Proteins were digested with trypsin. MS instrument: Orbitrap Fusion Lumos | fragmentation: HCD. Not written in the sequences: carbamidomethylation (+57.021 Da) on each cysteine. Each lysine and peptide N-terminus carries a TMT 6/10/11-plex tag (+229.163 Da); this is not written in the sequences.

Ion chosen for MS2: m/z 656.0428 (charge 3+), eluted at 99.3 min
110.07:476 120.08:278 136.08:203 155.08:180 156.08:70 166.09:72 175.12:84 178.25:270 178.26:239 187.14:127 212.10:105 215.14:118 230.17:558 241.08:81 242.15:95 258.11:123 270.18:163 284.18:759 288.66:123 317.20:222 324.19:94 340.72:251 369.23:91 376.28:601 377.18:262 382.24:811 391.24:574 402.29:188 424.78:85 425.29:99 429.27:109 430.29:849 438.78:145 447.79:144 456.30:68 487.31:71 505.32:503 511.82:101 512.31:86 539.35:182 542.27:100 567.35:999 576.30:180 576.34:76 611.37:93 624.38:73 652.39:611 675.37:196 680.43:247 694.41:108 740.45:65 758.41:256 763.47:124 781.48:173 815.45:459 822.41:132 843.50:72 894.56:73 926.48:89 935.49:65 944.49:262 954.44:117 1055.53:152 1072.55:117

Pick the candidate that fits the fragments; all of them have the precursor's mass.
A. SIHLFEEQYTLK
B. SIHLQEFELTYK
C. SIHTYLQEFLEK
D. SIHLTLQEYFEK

D, i.e. SIHLTLQEYFEK. Ion matches (b and y): 7 for A, 7 for B, 6 for C and 18 for D.

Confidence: very strong
Explained peaks:
110.07	Imm-H
120.08	Imm-F
136.08	Imm-Y
187.14	int. LT-CO
215.14	int. LT
230.17	whole tag
242.15	int. LQ
258.11	int. QE
284.18	b3++
317.20	b1
340.72	b4++
376.28	y1
382.24	b5-H2O++
391.24	b5++
402.29	a2
430.29	b2
438.78	b6-H2O++
447.79	b6++
487.31	y2-H2O
505.32	y2
511.82	b7++
539.35	a3
567.35	b3
576.34	b8++
652.39	y3
680.43	b4
763.47	b5-H2O
781.48	b5
815.45	y4
894.56	b6
926.48	y5-H2O
944.49	y5
1055.53	y6-NH3
1072.55	y6